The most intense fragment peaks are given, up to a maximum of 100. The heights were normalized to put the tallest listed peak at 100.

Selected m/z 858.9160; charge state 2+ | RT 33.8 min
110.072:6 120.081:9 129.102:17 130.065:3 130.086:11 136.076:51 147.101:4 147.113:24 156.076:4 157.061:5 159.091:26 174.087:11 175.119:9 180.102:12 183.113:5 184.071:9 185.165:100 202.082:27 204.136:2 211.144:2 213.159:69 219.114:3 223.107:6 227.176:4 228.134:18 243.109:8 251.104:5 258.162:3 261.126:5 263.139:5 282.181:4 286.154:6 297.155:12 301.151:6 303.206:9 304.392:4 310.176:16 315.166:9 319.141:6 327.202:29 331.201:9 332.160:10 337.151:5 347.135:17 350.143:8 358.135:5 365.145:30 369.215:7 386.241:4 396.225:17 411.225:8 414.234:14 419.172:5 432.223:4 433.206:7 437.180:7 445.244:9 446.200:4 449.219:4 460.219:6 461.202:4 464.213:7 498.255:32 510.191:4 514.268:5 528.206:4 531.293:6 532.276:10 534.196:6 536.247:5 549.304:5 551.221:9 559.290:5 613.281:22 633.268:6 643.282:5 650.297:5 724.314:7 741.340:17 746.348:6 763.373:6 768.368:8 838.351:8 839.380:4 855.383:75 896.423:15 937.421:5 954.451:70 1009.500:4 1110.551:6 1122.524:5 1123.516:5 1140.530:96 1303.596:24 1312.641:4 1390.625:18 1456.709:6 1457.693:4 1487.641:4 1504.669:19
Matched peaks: 120.08 is Imm-F; 136.08 is Imm-Y; 175.12 is y1; 261.13 is b2; 286.15 is y2-H2O; 768.37 is y6; 896.42 is y8; 1009.50 is y9; 1110.55 is y10; 1312.64 is y12; 1456.71 is y14
Rank 1: IM[+15.9949]GSTTTIGAPFYGER - good
PTMs: oxidation on M2
Elemental formula: C75H117N19O25S
Theoretical neutral mass: 1715.8189 Da
Explained intensity: 9%
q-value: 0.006
Source protein: PA domain-containing protein (PCOR1329_LOCUS52877, A0ABN9V2F6)
Order taken from the database: I1-M2, G3-S4, G9-A10, P11-E15

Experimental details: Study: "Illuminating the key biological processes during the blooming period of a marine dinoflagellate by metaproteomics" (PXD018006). The material is from Prorocentrum donghaiense. Recorded for this sample: material: cells (field phytoplankton); setting: coastal sea, dinoflagellate bloom area; extract: tryptic peptides, high-pH reversed-phase fraction. Enzymatic digestion was performed using trypsin. Peptides were fragmented with HCD and the spectra were recorded on Q Exactive HF.